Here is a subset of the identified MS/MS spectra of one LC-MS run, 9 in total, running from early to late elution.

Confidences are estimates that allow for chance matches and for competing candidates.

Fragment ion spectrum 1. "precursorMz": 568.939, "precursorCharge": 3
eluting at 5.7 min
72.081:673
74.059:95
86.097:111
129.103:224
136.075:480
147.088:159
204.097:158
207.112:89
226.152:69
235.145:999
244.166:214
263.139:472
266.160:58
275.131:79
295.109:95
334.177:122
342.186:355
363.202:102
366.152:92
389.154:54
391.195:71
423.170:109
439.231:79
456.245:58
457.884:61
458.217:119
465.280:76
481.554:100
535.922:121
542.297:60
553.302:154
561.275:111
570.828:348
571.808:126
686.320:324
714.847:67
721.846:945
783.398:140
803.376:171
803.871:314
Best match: VYAGPEHDHQAQQPK 0.90
Modified residues: none; Chemical formula: C74H109N23O24; Intensity explained: 65%; Bonds covered: 6 of 14; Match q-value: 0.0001; Neutral mass: 1703.795 Da
Fragment assignments:
- 72.081: imm. V
- 74.059: y1++
- 129.103: y1-H2O
- 136.075: imm. Y
- 235.145: a2
- 244.166: y2
- 263.139: b2
- 334.177: b3
- 363.202: a4
- 391.195: b4
- 457.884: y12+++
- 535.922: y14+++
- 686.320: y12++
- 721.846: y13++
- 803.376: y14++
- 803.871: y14++ 13C

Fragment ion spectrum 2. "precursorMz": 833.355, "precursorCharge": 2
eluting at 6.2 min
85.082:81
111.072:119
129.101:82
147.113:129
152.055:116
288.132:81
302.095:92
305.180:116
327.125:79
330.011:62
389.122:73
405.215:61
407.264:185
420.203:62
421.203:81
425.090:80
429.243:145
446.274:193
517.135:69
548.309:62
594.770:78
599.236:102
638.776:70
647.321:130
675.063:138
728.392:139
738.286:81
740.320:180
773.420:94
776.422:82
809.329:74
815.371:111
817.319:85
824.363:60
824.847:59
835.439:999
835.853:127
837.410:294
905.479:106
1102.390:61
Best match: ADADDSDAEEVKDSAK 0.90
Modified residues: none; Chemical formula: C65H104N18O33; Intensity explained: 18%; Bonds covered: 6 of 15; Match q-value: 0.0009; Neutral mass: 1664.695 Da
Fragment assignments:
- 129.101: y1-H2O
- 147.113: y1
- 305.180: y3
- 420.203: y4
- 548.309: y5
- 638.776: y12-NH3++
- 740.320: y14++
- 776.422: y7
- 824.363: precursor-H2O++
- 824.847: precursor-NH3++

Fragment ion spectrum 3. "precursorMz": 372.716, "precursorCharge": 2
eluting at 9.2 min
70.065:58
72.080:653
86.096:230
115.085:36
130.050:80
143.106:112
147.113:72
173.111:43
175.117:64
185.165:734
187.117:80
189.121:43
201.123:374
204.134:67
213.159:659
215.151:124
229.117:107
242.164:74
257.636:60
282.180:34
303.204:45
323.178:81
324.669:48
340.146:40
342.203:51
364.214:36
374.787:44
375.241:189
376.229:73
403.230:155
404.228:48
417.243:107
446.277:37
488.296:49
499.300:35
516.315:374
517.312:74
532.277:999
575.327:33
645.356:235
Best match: DLVNVGK 0.99
Modified residues: none; Chemical formula: C32H57N9O11; Intensity explained: 31%; Bonds covered: 5 of 6; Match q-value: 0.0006; Neutral mass: 743.417 Da
Fragment assignments:
- 72.080: imm. V
- 86.096: imm. L/I
- 147.113: y1
- 201.123: a2
- 204.134: y2
- 229.117: b2
- 303.204: y3
- 417.243: y4
- 516.315: y5

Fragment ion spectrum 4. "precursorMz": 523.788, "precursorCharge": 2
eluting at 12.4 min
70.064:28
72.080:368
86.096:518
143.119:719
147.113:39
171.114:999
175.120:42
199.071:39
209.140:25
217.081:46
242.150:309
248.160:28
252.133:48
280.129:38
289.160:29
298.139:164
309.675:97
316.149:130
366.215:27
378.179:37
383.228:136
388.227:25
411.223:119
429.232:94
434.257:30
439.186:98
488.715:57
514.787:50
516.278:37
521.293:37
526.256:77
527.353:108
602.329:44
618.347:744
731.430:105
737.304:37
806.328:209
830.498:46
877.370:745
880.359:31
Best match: ESVLPSSVTK 0.99
Modified residues: none; Chemical formula: C45H79N11O17; Intensity explained: 41%; Bonds covered: 7 of 9; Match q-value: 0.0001; Neutral mass: 1045.561 Da
Fragment assignments:
- 70.064: imm. P
- 72.080: imm. V
- 86.096: imm. L/I
- 147.113: y1
- 199.071: b2-H2O
- 217.081: b2
- 248.160: y2
- 298.139: b3-H2O
- 309.675: y6++
- 316.149: b3
- 366.215: y7++
- 411.223: b4-H2O
- 429.232: b4
- 434.257: y4
- 514.787: precursor-H2O++
- 521.293: y5
- 618.347: y6
- 731.430: y7
- 830.498: y8

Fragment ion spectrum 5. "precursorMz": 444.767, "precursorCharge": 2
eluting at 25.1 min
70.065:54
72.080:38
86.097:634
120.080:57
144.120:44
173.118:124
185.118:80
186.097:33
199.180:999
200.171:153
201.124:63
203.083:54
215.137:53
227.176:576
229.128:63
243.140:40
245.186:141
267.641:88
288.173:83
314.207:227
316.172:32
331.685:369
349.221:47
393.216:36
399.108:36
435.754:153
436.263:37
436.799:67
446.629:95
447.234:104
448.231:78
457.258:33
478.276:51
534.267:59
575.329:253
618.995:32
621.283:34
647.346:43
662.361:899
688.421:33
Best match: ISLKANSR 0.90
Modified residues: none; Chemical formula: C37H69N13O12; Intensity explained: 26%; Bonds covered: 3 of 7; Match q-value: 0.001; Neutral mass: 887.519 Da
Fragment assignments:
- 86.097: imm. L/I
- 201.124: b2
- 288.173: y5++
- 314.207: b3
- 435.754: precursor-H2O++
- 436.263: precursor-NH3++
- 447.234: y4
- 575.329: y5
- 688.421: y6

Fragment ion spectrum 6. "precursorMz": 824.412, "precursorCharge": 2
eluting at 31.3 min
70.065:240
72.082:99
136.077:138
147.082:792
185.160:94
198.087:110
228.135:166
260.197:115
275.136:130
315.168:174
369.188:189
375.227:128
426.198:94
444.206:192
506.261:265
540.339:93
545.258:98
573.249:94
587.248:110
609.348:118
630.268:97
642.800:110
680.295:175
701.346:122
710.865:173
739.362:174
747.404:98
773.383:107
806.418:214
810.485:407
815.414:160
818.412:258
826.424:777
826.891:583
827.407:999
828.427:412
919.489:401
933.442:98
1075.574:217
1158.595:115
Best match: VAGSEEGVTALQMDIK 0.99
Modified residues: none; Chemical formula: C69H118N18O26S; Intensity explained: 30%; Bonds covered: 11 of 15; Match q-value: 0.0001; Neutral mass: 1646.809 Da
Fragment assignments:
- 72.082: imm. V
- 228.135: b3
- 260.197: y2
- 315.168: b4
- 375.227: y3
- 426.198: b5-H2O
- 444.206: b5
- 506.261: y4
- 545.258: a6
- 573.249: b6
- 630.268: b7
- 710.865: y13++
- 739.362: y14++
- 747.404: y6
- 815.414: precursor-H2O++
- 919.489: y8
- 1075.574: y10

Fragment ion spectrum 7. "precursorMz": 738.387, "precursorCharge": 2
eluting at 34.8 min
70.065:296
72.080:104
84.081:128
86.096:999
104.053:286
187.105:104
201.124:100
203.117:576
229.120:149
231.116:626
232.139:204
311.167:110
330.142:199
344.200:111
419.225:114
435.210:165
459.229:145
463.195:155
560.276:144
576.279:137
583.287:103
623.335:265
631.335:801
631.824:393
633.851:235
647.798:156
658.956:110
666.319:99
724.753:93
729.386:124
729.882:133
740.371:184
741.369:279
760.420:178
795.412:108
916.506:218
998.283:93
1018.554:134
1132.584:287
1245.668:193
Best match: MVIDTGVELVNTGK 0.90
Modified residues: none; Chemical formula: C63H110N16O22S; Intensity explained: 48%; Bonds covered: 6 of 13; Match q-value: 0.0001; Neutral mass: 1474.759 Da
Fragment assignments:
- 72.080: imm. V
- 84.081: imm. K-NH3
- 86.096: imm. L/I
- 104.053: imm. M
- 201.124: int. ID-CO
- 229.120: int. ID
- 231.116: b2
- 344.200: b3
- 419.225: y4
- 459.229: b4
- 560.276: b5
- 623.335: y12++
- 729.386: precursor-H2O++
- 729.882: precursor-NH3++
- 760.420: y7
- 916.506: y9
- 1132.584: y11
- 1245.668: y12

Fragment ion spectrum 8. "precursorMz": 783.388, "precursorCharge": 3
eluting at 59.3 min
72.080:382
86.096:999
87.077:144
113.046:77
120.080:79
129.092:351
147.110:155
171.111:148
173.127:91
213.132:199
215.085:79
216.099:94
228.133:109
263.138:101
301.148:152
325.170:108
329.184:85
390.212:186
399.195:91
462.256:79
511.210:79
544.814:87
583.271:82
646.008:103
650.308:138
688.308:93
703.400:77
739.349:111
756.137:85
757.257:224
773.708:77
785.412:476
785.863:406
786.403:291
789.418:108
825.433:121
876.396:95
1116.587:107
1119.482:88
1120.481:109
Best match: KYPIISIEDGLDQNDWAGWK 0.90
Modified residues: none; Chemical formula: C108H158N26O33; Intensity explained: 26%; Bonds covered: 5 of 19; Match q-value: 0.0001; Neutral mass: 2347.142 Da
Fragment assignments:
- 86.096: imm. L/I
- 147.110: y1
- 390.212: y3
- 876.396: y7
- 1116.587: b10
- 1119.482: y9
- 1120.481: y9 13C

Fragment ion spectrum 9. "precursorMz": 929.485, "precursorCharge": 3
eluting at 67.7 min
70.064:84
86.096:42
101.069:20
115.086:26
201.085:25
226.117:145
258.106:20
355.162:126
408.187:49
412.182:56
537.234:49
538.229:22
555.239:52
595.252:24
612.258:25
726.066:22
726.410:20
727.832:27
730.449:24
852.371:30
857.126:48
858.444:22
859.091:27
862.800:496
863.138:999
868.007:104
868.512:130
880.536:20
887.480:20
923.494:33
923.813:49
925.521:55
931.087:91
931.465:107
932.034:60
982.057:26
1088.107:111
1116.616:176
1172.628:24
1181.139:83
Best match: EAPQEGPDIDPVLLRPVDDLELTVR 0.90
Modified residues: none; Chemical formula: C122H200N32O42; Intensity explained: 80%; Bonds covered: 8 of 24; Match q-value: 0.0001; Neutral mass: 2785.433 Da
Fragment assignments:
- 70.064: imm. P
- 86.096: imm. L/I
- 101.069: imm. Q
- 201.085: b2
- 355.162: int. PQE
- 408.187: b4-H2O
- 412.182: int. PQEG
- 537.234: b5-H2O
- 555.239: b5
- 612.258: b6
- 730.449: y6
- 862.800: y23+++
- 863.138: y23+++ 13C
- 868.007: y15++
- 868.512: y15++ 13C
- 923.494: precursor-H2O+++
- 923.813: precursor-NH3+++
- 925.521: y16++
- 982.057: y17++
- 1088.107: y19++
- 1116.616: y20++
- 1172.628: y21-NH3++
- 1181.139: y21++

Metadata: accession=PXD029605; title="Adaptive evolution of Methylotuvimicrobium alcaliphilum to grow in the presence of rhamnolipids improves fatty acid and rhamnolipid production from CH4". This sample is of Methylotuvimicrobium alcaliphilum 20Z origin. The study asks how a Methylotuvimicrobium alcaliphilum strain adapted by laboratory evolution to tolerate rhamnolipids differs from its parent when grown on methane without rhamnolipids. The wild-type and adapted (DASS) strains were grown in triplicate in Pi medium under methane–air, and cells were harvested at 24 and 48 h for whole-proteome analysis. Proteomic results were combined with metabolite and fatty acid measurements. Batch cultures in 10 ml Pi medium (3% NaCl) under methane:air at 30°C; cells harvested at 24 and 48 h, stored at −80°C; whole-proteome digestion and LC-MS/MS per published protocol; label-free NSAF quantification. Conditions of this sample: material: cells; medium: Pi medium with methane. Peptides were generated by digestion with trypsin. Tandem mass spectra were obtained on 6550 iFunnel Q-TOF LC/MS.